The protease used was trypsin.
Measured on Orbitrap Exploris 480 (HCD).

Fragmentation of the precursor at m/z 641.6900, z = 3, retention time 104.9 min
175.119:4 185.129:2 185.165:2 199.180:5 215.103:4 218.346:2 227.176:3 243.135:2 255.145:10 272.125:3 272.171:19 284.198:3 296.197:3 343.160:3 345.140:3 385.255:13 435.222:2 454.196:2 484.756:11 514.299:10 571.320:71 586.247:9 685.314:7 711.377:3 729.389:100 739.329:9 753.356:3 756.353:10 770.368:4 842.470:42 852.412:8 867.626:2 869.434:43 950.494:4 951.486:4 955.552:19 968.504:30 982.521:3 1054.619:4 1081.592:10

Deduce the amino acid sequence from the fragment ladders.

Precursor m/z 641.6900, charge 3+, neutral mass 1922.048 Da.

With water plus a proton (19.018) as the starting point, the y ladder from the C-terminus reads:
y1 175.119: +156.101 = R
y2 272.171: +97.052 = P
y3 385.255: +113.084 = L/I
y4 514.299: +129.044 = E
y5 571.320: +57.021 = G
y7 729.389: +158.069 = a mass that would fit A + S, or G + T
y8 842.470: +113.081 = L/I
y9 955.552: +113.082 = L/I
y10 1054.619: +99.067 = V
From the end of the y ladder to the whole peptide (MH+): 868.44 = an unresolved gap

The b ladder begins at 1.007 (a proton) and is read from the N-terminus:
b2 215.103: +214.096 = a mass that would fit D + V
b3 272.125: +57.022 = G
b4 343.160: +71.035 = A
b6 586.247: +243.087 = a mass that would fit D + Q, or E + N, or G + W
b7 685.314: +99.067 = V
b8 756.353: +71.039 = A
b9 869.434: +113.081 = L/I
b10 968.504: +99.070 = V
b11 1081.592: +113.088 = L/I

The steps fix <214.096>GA<243.087>VALVLL<158.069>GELPR, where a mass stands for residues that they leave open. L is written for L/I.

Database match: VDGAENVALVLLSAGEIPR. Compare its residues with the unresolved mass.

214.096 Da is VD, whose residues add up to 214.095.
243.087 Da is EN, whose residues add up to 243.086.
158.069 Da is SA, whose residues add up to 158.069.
The peptide's calculated mass is 1922.047 Da.

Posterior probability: 99%
Fragment assignments: 175.119 -> y1 | 185.129 -> internal AL | 199.180 -> internal LL-CO | 215.103 -> b2 | 227.176 -> internal LL | 243.135 -> internal EI | 255.145 -> y2-NH3 | 272.125 -> b3 | 272.171 -> y2 | 284.198 -> internal VAL | 343.160 -> b4 | 345.140 -> internal SAGE | 385.255 -> y3 | 454.196 -> b5-H2O | 514.299 -> y4 | 571.320 -> y5 | 586.247 -> b6 | 685.314 -> b7 | 711.377 -> y7-H2O | 729.389 -> y7 | 739.329 -> b8-NH3 | 756.353 -> b8 | 842.470 -> y8 | 852.412 -> b9-NH3 | 869.434 -> b9 | 950.494 -> b10-H2O | 951.486 -> b10-NH3 | 955.552 -> y9 | 968.504 -> b10 | 1054.619 -> y10 | 1081.592 -> b11